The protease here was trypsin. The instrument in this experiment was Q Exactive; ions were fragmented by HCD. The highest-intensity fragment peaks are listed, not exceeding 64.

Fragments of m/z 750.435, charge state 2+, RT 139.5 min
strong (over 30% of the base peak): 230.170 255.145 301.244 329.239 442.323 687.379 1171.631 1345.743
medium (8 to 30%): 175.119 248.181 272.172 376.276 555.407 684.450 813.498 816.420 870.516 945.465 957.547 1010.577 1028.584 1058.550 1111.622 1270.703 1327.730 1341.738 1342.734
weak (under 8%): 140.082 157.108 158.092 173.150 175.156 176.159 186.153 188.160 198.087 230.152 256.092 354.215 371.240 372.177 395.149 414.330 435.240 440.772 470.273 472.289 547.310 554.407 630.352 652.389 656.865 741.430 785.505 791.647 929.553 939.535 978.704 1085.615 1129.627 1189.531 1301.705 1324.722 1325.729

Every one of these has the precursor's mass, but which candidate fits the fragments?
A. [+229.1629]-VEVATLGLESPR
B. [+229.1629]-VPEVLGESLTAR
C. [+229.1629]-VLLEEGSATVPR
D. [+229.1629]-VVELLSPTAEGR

Choice C, [+229.1629]-VLLEEGSATVPR. The matched b and y ions number 5 for A, 5 for B, 19 for C and 4 for D.

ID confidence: firm, 99%
Peak assignments: [(230.170, "tag ion"), (329.239, "b1"), (1171.631, "y11"), (301.244, "a1"), (442.323, "b2"), (687.379, "y7"), (255.145, "y2-NH3"), (272.172, "y2"), (684.450, "b4"), (1058.550, "y10"), (555.407, "b3"), (816.420, "y8"), (945.465, "y9"), (175.119, "y1"), (813.498, "b5"), (957.547, "b7"), (1028.584, "b8"), (1111.622, "b9-H2O"), (870.516, "b6"), (1010.577, "b8-H2O"), (371.240, "y3"), (158.092, "y1-NH3"), (354.215, "y3-NH3"), (939.535, "b7-H2O"), (414.330, "a2"), (630.352, "y6"), (472.289, "y4"), (372.177, "internal LEE"), (741.430, "precursor-H2O++"), (929.553, "a7"), (1129.627, "b9"), (157.108, "y1-H2O")]